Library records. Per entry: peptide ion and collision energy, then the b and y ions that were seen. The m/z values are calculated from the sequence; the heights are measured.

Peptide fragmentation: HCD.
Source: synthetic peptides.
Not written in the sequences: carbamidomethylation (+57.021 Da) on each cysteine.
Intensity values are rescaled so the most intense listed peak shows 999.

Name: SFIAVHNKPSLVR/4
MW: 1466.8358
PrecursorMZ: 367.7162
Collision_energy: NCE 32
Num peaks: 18
175.119 196 y1
235.108 79 b2
274.187 62 y2
286.182 154 y5++
317.523 222 y8+++
350.545 68 y9+++
374.224 127 y10+++
387.271 103 y3
407.251 75 y7++
474.303 220 y4
475.780 768 y8++
525.314 124 y9++
560.833 348 y10++
571.356 999 y5
617.375 39 y11++
699.451 300 y6
813.494 572 y7
950.553 89 y8

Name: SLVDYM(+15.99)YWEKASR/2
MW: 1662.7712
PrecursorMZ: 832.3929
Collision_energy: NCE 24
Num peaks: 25
175.119 82 y1
201.123 427 b2
262.151 156 y2
300.192 130 b3
333.188 215 y3
415.219 219 b4
461.283 320 y4
543.755 57 y8++
578.282 81 b5
590.326 188 y5
625.287 719 y9++
682.801 599 y10++
701.821 18 b11++
725.317 88 b6
732.335 999 y11++
776.405 337 y6
788.877 86 y12++
888.381 92 b7
939.468 385 y7
1074.460 23 b8
1086.504 260 y8
1203.503 120 b9
1249.567 178 y9
1364.594 312 y10
1463.662 74 y11

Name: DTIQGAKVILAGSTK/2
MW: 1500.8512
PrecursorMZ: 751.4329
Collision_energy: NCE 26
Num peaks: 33
147.113 150 y1
217.082 283 b2
248.160 218 y2
330.166 184 b3
335.193 115 y3
392.214 314 y4
458.225 135 b4
463.251 330 y5
463.769 12 b9++
515.246 119 b5
522.824 98 y11++
555.830 20 b11++
576.335 339 y6
584.340 19 b12++
586.283 156 b6
586.854 630 y12++
643.396 647 y13++
689.419 330 y7
693.919 538 y14++
714.378 46 b7
788.488 418 y8
813.446 223 b8
916.583 381 y9
926.531 187 b9
987.620 194 y10
1039.615 131 b10
1044.641 999 y11
1110.652 102 b11
1167.673 42 b12
1172.700 412 y12
1254.705 71 b13
1285.784 45 y13
1355.753 21 b14

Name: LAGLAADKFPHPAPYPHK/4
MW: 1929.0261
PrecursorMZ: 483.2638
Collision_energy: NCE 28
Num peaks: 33
147.113 165 y1
185.128 248 b2
191.116 22 y3++
242.150 220 b3
284.172 36 y2
321.174 56 y5++
355.234 32 b4
374.542 33 b11+++
381.224 167 y3
405.219 339 y7++
473.748 82 y8++
502.261 44 y13+++
522.275 93 y9++
525.940 185 y14+++
544.288 37 y4
561.309 46 b11++
563.635 98 y15+++
582.642 742 y16+++
595.314 21 b17+++
595.809 57 y10++
606.321 999 y17+++
641.341 435 y5
645.354 26 b13++
659.856 98 y11++
712.378 53 y6
717.370 133 y12++
752.888 234 y13++
775.412 30 b15++
788.407 286 y14++
809.430 402 y7
873.460 23 y16++
946.489 30 y8
1043.542 57 y9

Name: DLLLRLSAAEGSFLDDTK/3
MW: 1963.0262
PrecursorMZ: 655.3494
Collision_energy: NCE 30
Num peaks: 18
147.113 453 y1
182.097 74 y3++
229.118 512 b2
248.160 456 y2
342.202 140 b3
363.187 170 y3
478.214 441 y4
591.298 738 y5
611.388 110 b5
738.367 515 y6
811.504 141 b7
811.923 469 y15++
825.399 387 y7
868.465 999 y16++
882.420 795 y8
953.578 545 b9
1011.463 330 y9
1153.537 117 y11

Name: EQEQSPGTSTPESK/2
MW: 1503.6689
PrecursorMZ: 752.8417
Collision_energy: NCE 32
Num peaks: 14
147.113 47 y1
234.145 178 y2
258.108 240 b2
387.151 57 b3
452.225 85 y9++
460.240 481 y4
561.288 71 y5
648.320 115 y6
749.368 127 y7
806.389 87 y8
903.442 999 y9
990.474 368 y10
1118.532 87 y11
1247.575 80 y12